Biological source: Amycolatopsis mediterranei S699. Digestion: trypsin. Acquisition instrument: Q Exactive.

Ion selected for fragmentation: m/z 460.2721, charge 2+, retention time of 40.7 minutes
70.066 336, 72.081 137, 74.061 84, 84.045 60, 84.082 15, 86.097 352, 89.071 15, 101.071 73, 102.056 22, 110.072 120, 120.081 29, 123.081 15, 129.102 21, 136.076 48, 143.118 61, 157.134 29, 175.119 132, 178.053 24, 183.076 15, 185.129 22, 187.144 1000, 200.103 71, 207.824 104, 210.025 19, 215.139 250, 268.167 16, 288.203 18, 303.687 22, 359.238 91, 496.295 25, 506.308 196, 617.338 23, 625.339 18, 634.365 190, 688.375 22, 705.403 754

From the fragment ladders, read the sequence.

The precursor ion (m/z 460.2721, charge 2+) has a neutral mass of 918.530 Da.

Series: y; read from: C-terminus; start: water plus a proton (19.018):
y1 175.119: +156.101 = R
y2 288.203: +113.084 = L/I
y3 359.238: +71.035 = A
y4 506.308: +147.070 = F
y5 634.365: +128.057 = Q
y6 705.403: +71.038 = A
From the final y ion to the full peptide (MH+): 214.13 = a gap, perhaps L/I + T

Sequence with mass gaps: {214.13}AQFALR. I and L are not distinguished.

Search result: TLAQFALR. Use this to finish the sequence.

214.13 = TL (calculated 214.132)
Total: 918.529 Da calculated, 918.530 Da from the precursor.

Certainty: 99%
Fragment annotation:
74.061: a1
84.045: Q-NH3 immonium
86.097: L/I immonium
101.071: Q immonium
120.081: F immonium
157.134: int. LA-CO
175.119: y1
185.129: int. LA
187.144: a2
200.103: int. AQ
215.139: b2
268.167: b3-H2O
288.203: y2
359.238: y3
506.308: y4
617.338: y5-NH3
634.365: y5
688.375: y6-NH3
705.403: y6